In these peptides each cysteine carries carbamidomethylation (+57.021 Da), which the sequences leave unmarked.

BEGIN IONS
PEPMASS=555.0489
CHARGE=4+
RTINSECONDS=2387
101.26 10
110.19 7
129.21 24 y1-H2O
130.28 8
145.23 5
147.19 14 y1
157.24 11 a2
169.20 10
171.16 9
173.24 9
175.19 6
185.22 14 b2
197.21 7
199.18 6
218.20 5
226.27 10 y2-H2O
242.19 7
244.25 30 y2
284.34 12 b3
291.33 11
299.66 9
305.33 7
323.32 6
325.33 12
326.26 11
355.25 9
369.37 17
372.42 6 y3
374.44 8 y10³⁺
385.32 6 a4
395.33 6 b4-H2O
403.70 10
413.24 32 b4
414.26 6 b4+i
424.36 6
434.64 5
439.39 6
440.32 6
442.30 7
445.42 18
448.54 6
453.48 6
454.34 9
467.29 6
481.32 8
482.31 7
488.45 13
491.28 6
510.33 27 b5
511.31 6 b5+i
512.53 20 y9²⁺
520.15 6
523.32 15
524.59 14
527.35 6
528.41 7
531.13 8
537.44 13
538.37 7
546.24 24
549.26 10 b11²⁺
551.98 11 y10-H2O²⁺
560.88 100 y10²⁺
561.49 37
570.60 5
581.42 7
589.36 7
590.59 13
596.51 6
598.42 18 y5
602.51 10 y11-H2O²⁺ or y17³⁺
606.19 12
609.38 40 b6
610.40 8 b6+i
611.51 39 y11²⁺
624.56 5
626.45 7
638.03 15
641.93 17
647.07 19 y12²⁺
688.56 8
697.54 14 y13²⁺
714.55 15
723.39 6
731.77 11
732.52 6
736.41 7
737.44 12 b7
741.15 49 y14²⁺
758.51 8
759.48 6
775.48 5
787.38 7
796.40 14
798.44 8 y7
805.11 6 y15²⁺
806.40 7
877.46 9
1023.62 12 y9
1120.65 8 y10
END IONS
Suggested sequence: SPVEPVQSTATPPKAEPEKPK [99%]
Modified residues: none; Molecular formula: C98H161N25O33; Theoretical neutral mass: 2216.1689 Da; Error: -1.1 ppm; Backbone bonds with an ion: 16 of 20; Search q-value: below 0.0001; Neutral mass: 2216.166 Da; Order taken from the database: S1-P2, P13-K14, A15-E16, P17-E18

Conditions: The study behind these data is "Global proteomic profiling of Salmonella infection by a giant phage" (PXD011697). The sample originates from Salmonella phage SPN3US. The study asks whether mass spectrometry can characterise the proteome of the giant Salmonella phage SPN3US during liquid infection of Salmonella Typhimurium. Cultures were infected with phage or mock-infected with buffer and sampled at several time points after infection. Whole-cell proteins were separated by SDS-PAGE and each lane was cut into slices for LC-MS/MS. Experimental condition: material: cells; medium: M9CA medium with glucose. The protease here was trypsin. Source instrument: Orbitrap Fusion Lumos. Expect fragment mass errors of up to 0.5 m/z.